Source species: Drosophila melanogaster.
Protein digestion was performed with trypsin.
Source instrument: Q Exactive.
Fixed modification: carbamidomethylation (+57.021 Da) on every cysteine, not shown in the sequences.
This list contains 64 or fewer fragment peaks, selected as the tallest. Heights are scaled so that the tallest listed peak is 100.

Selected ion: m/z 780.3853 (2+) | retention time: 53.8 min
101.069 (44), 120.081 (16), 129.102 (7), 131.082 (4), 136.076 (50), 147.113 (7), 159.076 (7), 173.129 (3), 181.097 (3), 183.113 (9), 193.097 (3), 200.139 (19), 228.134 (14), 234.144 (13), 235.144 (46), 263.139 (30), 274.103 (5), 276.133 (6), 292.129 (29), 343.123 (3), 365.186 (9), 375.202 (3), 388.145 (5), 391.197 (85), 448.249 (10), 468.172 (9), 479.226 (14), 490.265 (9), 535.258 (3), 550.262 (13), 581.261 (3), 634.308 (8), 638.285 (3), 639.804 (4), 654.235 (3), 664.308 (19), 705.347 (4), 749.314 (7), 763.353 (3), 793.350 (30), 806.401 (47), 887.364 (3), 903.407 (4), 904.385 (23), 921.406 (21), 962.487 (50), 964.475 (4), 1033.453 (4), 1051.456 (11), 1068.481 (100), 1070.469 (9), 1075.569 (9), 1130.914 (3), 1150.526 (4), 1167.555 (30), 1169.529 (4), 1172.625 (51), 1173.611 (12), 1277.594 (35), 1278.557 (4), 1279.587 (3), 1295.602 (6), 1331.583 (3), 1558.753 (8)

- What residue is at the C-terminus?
  That is arginine (R).

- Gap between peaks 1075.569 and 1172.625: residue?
  Measured gap 97.056 versus residue mass 97.053: a match to proline (P).

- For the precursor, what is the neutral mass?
  1558.756 Da, from (m/z − 1.00728) × 2.

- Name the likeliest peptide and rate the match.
  SADNPLGVTAADSSVR
Assignment confidence: near certain
Other contenders: none found

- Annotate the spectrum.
  131.08 [a2] | 159.08 [b2] | 274.10 [b3] | 388.15 [b4] | 448.25 [y4] | 468.17 [b5-NH3] | 581.26 [b6-NH3] | 634.31 [y6] | 638.29 [b7-NH3] | 705.35 [y7] | 806.40 [y8] | 962.49 [y10] | 1075.57 [y11] | 1172.63 [y12]
Another precursor seems to contribute: VYQVFQENANMSK (2+), giving 147.11 [y1] | 234.14 [y2] | 263.14 [b2] | 365.19 [y3] | 391.20 [b3] | 479.23 [y4] | 490.27 [b4] | 550.26 [y5] | 664.31 [y6] | 793.35 [y7] | 921.41 [y8] | 1068.48 [y9] | 1295.60 [y11]